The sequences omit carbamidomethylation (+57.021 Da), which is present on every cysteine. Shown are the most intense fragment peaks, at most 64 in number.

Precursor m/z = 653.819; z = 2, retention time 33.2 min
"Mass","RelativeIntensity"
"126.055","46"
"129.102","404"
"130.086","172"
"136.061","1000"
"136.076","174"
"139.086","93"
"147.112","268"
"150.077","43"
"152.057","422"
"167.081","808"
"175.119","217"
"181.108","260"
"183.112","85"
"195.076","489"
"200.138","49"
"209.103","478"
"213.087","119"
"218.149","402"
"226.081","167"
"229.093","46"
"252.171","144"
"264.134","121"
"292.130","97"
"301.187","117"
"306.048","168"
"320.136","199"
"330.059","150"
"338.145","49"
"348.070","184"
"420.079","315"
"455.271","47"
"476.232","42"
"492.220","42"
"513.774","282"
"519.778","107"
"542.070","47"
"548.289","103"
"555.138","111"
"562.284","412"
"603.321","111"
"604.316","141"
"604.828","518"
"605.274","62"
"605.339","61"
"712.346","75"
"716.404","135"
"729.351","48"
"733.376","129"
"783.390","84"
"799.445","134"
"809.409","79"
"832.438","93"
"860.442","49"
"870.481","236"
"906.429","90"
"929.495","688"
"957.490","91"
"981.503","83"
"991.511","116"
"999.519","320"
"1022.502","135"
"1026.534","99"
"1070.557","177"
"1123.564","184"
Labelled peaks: 147.112 [y1 +K], 218.149 [y2 +A], 476.232 [y4 +EE], 605.274 [y5 +E], 733.376 [y6 +K], 832.438 [y7 +V], 929.495 [y8 +P], 1026.534 [y9 +P], 513.774 [y9^2], 129.102 [y1-18], 130.086 [y1-17], 200.138 [y2-18], 548.289 [y10-98^2], 183.112 [b2-98], 991.511 [b9-98], 604.828 [prec-98^2], 712.346 [internal PVKEEE]
Candidate sequences: {"IS(ph)PPVKEEEAK": "almost certain"}
Modified residues: phosphorylation on S2 | Explained intensity: 29% | Cleavages seen: 8 of 10 | From protein: Zinc finger CCCH domain-containing protein 14 (Zc3h14, Q8BJ05) | Residues: 408-418 | Organism: Mus musculus | Neutral mass: 1305.623 Da | Order not shown by the fragments: I1-S2

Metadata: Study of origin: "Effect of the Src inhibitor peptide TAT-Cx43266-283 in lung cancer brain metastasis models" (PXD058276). In terms of species, the sample is from Mus musculus. Experimental condition: extract: phosphopeptides (titanium dioxide enrichment). The protease here was trypsin. Spectrometer: Q Exactive.